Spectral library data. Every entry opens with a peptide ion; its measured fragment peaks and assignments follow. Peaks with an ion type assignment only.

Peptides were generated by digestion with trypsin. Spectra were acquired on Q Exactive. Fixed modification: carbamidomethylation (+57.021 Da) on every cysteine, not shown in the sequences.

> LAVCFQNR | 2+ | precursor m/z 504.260
<pre>
101.0710 ... 0.053 (imm. Q)
112.0873 ... 0.049 (imm. R-NH3)
120.0814 ... 0.143 (imm. F)
133.0434 ... 0.098 (imm. C(cam))
143.1182 ... 0.121 (internal AV-CO)
157.1337 ... 0.507 (a2)
158.0932 ... 0.063 (y1-NH3)
171.1132 ... 0.030 (internal AV)
175.1198 ... 0.188 (y1)
185.1290 ... 0.478 (b2)
232.1123 ... 0.039 (internal VC-CO)
243.1100 ... 0.013 (internal QN)
260.1070 ... 0.111 (internal VC)
272.1345 ... 0.075 (y2-NH3)
276.1337 ... 0.044 (internal FQ)
280.1122 ... 0.119 (internal CF-CO)
289.1620 ... 0.095 (y2)
308.1069 ... 0.058 (internal CF)
331.1440 ... 0.022 (internal AVC)
354.1529 ... 0.017 (y5-NH3++)
362.6636 ... 0.030 (y5++)
400.1932 ... 0.098 (y3-NH3)
417.2210 ... 0.170 (y3)
436.1646 ... 0.067 (internal CFQ)
547.2621 ... 0.044 (y4-NH3)
564.2900 ... 0.499 (y4)
707.2878 ... 0.098 (y5-NH3)
724.3204 ... 1.000 (y5)
823.3900 ... 0.553 (y6)
894.4282 ... 0.345 (y7)
</pre>
Confidence: confident, 99%

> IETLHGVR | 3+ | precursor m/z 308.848
<pre>
110.0719 ... 0.536 (imm. H)
112.0873 ... 0.032 (imm. R-NH3)
129.1026 ... 0.449 (internal GV-CO)
157.0969 ... 0.034 (internal GV)
175.1192 ... 0.480 (y1)
195.0901 ... 0.022 (internal HG)
215.1393 ... 0.029 (a2)
223.1548 ... 0.021 (internal LH-CO)
251.1495 ... 0.040 (internal LH)
274.1878 ... 0.020 (y2)
291.1787 ... 0.039 (y5++)
294.1567 ... 0.016 (internal HGV)
314.1843 ... 0.016 (y3-NH3)
331.2093 ... 0.476 (y3)
397.2185 ... 0.032 (y7-H2O++)
451.2413 ... 0.041 (y4-NH3)
468.2688 ... 1.000 (y4)
581.3550 ... 0.115 (y5)
682.3964 ... 0.015 (y6)
</pre>
Confidence: confident, 99%